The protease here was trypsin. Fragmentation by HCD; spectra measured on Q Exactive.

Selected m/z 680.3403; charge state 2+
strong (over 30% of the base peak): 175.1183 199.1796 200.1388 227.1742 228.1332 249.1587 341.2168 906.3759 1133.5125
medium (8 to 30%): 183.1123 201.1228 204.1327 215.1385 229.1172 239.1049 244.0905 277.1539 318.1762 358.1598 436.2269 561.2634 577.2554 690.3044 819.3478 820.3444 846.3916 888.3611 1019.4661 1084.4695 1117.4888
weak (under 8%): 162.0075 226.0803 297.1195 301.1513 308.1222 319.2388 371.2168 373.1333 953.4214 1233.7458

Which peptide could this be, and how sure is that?
IINISEEGGENGK, near certain

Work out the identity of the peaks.
y2 = 204.1327; y3 = 318.1762; y6 = 561.2634; y7 = 690.3044; y8 = 819.3478; y9 = 906.3759; y10 = 1019.4661; y11 = 1133.5125; b2 = 227.1742; b3 = 341.2168; y3-NH3 = 301.1513; y9-H2O = 888.3611; a2 = 199.1796; int(IS-H2O) = 183.1123; int(IN-CO) = 200.1388; int(IS) = 201.1228; int(EN-H2O) = 226.0803; int(IN) = 228.1332; int(EN) = 244.0905; int(EEGG) = 373.1333

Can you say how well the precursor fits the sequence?
Calculation gives m/z 680.3412, hence an error of -1.3 ppm.